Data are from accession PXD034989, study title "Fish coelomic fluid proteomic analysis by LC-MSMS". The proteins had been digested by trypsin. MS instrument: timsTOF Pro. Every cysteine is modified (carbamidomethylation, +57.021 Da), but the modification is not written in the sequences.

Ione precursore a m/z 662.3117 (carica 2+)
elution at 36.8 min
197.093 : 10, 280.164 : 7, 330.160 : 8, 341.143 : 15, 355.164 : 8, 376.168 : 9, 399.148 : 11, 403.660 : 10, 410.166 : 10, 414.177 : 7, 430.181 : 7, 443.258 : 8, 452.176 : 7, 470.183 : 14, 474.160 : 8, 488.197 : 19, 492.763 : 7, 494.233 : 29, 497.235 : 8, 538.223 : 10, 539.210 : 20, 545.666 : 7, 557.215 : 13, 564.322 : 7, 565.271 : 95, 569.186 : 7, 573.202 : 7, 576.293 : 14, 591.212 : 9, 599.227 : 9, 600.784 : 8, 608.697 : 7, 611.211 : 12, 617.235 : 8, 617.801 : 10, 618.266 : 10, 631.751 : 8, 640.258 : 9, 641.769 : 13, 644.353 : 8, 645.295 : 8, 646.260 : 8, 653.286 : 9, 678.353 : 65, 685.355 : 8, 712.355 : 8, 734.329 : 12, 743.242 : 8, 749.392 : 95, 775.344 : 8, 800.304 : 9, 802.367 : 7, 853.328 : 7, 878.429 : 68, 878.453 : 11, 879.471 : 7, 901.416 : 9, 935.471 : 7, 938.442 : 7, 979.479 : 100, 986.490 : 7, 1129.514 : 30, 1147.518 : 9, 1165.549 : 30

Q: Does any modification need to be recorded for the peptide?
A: No.

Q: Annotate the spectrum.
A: {"494.233": "y_4", "565.271": "y_5 +A", "678.353": "y_6 +I", "749.392": "y_7 +A", "878.429": "y_8 +E", "979.479": "y_9 +T", "1165.549": "y_11 +GE", "646.260": "b_7", "1147.518": "y_11-H2O", "557.215": "b_6-H2O", "618.266": "a_7"}

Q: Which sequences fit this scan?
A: SAGETEAIAFDGR
Posterior probability: 0.99

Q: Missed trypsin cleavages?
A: There are none.

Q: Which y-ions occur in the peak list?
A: y4, y5, y6, y7, y8, y9 and y11.

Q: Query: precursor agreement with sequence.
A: With a calculated m/z of 662.3124, the error comes to -1.1 ppm.

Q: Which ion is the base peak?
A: That's y_9 at m/z 979.479, in other words the last 9 residues (TEAIAFDGR), charge 1+.